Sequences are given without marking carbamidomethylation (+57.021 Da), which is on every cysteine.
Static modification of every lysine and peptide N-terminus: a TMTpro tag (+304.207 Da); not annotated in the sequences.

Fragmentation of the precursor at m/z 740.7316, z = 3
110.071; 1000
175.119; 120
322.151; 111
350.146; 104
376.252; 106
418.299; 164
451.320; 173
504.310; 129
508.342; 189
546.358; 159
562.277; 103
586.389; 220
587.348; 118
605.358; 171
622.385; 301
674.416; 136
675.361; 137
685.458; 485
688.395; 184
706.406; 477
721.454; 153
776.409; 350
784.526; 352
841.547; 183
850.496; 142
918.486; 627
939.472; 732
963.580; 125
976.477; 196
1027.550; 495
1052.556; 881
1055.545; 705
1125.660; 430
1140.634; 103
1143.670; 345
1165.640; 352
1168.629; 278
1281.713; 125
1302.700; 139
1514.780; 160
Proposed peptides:
1. AQTTPDHLLYTLLNCR | 0.99
Molecular formula: C91[13C]7H159N25[15N]2O29S
Monoisotopic mass: 2219.1693 Da
Mass error: +1.6 ppm
Bonds covered: 12 of 15
Protein match: Disco-interacting protein 2 homolog C (Dip2c, D3ZZB0)
Residues: 1040-1055
Organism: Rattus norvegicus
Order not fixed by the main ion series: P5-D6, L13-C15
Peak assignments:
  175.119 y1+
  562.277 y4+
  675.361 y5+
  776.409 y6+
  939.472 y7+
  1052.556 y8+
  1165.640 y9+
  1302.700 y10+
  1514.780 y12+
  376.252 b1+
  504.310 b2+
  605.358 b3+
  706.406 b4+
  918.486 b6+
  1055.545 b7+
  1168.629 b8+
  1281.713 b9+
  587.348 b3-H2O+
  688.395 b4-H2O+
  1027.550 a7+
  1140.634 a8+
  350.146 int(PDH)
  110.071 imm. H

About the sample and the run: Sampled organism(s): Rattus norvegicus. Sample conditions: material: hippocampus; time: aged (70 weeks old at start); tmt mix: ethanol gavage and water gavage rats; fraction: 15. The digestion used trypsin. Instrument used: Q Exactive HF.